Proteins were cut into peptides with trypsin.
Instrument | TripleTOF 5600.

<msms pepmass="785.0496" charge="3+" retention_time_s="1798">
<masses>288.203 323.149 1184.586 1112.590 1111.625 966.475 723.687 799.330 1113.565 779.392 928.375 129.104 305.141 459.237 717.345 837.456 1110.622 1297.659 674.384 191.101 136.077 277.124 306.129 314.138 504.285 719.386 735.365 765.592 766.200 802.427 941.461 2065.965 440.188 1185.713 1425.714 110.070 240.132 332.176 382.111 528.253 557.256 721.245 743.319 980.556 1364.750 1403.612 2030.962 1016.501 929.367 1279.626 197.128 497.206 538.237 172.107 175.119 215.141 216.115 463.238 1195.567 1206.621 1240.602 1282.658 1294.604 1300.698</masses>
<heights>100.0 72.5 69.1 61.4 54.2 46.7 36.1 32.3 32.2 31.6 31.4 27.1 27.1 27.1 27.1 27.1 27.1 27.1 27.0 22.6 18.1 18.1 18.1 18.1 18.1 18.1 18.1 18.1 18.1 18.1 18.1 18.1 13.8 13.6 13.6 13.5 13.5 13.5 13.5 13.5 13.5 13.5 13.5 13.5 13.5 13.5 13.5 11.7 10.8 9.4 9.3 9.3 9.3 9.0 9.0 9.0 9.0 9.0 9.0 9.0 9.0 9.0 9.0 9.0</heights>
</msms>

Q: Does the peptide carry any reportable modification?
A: Negative.

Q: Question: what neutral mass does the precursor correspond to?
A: In daltons, 2352.127, from (m/z − 1.00728) × 3.

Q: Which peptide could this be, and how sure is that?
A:
  NAHPSEYEKIAFEYGITDLR: almost certain, 99%

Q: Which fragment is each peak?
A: 288.203 (y2), 323.149 (b3), 1184.586 (y10), 966.475 (y8), 799.330 (b7), 1113.565 (y9), 779.392 (prec-NH3^3), 928.375 (b8), 305.141 (b3-H2O), 837.456 (y7), 1297.659 (y11), 674.384 (y6), 136.077 (imm(Y)), 504.285 (y4), 2065.965 (b18), 110.070 (imm(H)), 197.128 (internal IT-H2O), 497.206 (internal FEYG), 175.119 (y1), 215.141 (internal IT), 1240.602 (b11)

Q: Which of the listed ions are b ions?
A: b3, b7, b8, b11 and b18.

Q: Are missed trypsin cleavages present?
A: Cleavage was missed after K9, for a total of 1.